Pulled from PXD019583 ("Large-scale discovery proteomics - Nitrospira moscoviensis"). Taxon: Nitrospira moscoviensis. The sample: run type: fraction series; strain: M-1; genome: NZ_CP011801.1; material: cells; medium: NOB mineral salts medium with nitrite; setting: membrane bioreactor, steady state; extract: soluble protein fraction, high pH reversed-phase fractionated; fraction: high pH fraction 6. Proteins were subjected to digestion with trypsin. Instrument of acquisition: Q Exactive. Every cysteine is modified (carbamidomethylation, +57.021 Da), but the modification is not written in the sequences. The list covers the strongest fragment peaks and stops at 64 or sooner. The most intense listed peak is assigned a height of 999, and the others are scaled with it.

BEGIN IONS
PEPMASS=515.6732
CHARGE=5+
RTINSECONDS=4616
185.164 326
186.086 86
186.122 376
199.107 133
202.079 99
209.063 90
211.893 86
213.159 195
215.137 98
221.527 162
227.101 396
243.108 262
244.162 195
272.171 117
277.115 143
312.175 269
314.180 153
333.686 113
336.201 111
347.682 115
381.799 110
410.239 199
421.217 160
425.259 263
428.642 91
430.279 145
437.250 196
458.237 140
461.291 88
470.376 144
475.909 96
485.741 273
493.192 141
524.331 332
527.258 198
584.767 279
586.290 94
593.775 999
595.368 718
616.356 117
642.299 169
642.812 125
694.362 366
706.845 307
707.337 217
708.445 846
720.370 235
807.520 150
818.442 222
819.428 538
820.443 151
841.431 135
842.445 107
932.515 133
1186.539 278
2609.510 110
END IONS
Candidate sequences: {"SVDRHVFETDPELGANVLAVLHR": "99%"}
Modified residues: none | Molecular formula: C113H180N34O35 | Precursor mass error: -2.1 ppm | Intensity explained: 59% | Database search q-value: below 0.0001 | Protein: Putative O-methyltransferase, family 2 (NITMOv2_3654, A0A0K2GGH7) | Taxon: Nitrospira moscoviensis | Residues whose order the peaks leave open: S1-R4, H5-V6, T9-D10, E12-A15, H22-R23
Assigned peaks:
185.164: VL-CO internal
186.086: AN internal
199.107: PE-CO internal
213.159: VL internal
227.101: PE internal
243.108: GAN internal
312.175: y2
347.682: b6^2+
421.217: b7^2+
425.259: y3
458.237: b4
461.291: y8^2+
485.741: b8^2+
493.192: FETD internal
524.331: y4
527.258: b9-H2O^2+
584.767: b10-H2O^2+
593.775: b10^2+
595.368: y5
642.299: b11^2+
694.362: b6
708.445: y6
807.520: y7
841.431: b7
1186.539: b10